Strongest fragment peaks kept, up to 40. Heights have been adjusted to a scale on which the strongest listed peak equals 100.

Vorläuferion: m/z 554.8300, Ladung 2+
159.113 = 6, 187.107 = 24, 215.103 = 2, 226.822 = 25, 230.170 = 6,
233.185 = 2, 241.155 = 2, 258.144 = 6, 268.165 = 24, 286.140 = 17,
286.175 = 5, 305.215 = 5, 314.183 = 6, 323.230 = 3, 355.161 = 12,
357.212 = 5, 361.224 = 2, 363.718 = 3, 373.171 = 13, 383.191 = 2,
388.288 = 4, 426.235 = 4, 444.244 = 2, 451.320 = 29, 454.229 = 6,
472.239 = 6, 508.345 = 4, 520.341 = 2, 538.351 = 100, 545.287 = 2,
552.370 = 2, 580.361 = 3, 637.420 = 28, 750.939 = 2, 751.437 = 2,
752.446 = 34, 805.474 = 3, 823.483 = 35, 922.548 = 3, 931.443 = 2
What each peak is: 451.32 (y1+) | 538.35 (y2+) | 637.42 (y3+) | 752.45 (y4+) | 823.48 (y5+) | 922.55 (y6+) | 187.11 (b2+) | 286.18 (b3+) | 357.21 (b4+) | 472.24 (b5+) | 520.34 (y2-H2O+) | 805.47 (y5-H2O+) | 268.17 (b3-H2O+) | 454.23 (b5-H2O+) | 159.11 (a2+) | 444.24 (a5+) | 215.10 (internal-DV) | 258.14 (internal-SVA) | 286.14 (internal-VAD) | 373.17 (internal-SVAD) | 305.22 (intact tag)
Leading candidate: VSVADVSK[TMTpro]
Certainty: 0.99
Modifications: a TMTpro tag on K8
Molecular formula: C42[13C]7H86N10[15N]2O16
Explained intensity: 80%
Backbone bonds with an ion: 6 of 7
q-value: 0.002
Observed mass: 1107.645 Da

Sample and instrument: Digested with trypsin. For these measurements the instrument was Orbitrap Fusion Lumos.